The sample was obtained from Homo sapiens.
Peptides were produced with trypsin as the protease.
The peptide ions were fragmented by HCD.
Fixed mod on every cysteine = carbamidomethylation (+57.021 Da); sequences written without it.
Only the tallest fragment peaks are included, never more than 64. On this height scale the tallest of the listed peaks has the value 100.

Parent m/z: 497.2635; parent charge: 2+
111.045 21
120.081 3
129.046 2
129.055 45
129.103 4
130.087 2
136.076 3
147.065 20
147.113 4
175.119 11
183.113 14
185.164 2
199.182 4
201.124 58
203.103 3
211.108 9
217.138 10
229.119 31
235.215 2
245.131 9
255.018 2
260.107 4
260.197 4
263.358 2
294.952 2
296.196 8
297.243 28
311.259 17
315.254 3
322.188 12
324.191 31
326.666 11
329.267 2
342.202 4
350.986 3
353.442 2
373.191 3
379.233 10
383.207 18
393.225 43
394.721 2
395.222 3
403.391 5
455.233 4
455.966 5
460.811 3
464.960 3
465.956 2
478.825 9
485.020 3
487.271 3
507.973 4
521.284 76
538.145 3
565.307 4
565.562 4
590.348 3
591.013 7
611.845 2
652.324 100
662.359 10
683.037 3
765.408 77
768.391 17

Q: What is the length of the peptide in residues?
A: Length: 8 residues.

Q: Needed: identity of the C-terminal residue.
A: R, that is, arginine.

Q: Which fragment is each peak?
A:
m/z 175.119: y1
m/z 322.188: y2
m/z 393.225: y3
m/z 521.284: y4
m/z 652.324: y5
m/z 326.666: y5 2+
m/z 765.408: y6
m/z 383.207: y6 2+
m/z 229.119: b2
m/z 342.202: b3
m/z 211.108: b2-H2O
m/z 324.191: b3-H2O
m/z 455.233: b4-H2O
m/z 201.124: a2
m/z 217.138: internal-IM-CO
m/z 245.131: internal-IM
m/z 260.107: internal-MQ
m/z 373.191: internal-IMQ
m/z 120.081: immonium F

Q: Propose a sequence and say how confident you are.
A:
1. EVIMQAFR - 99%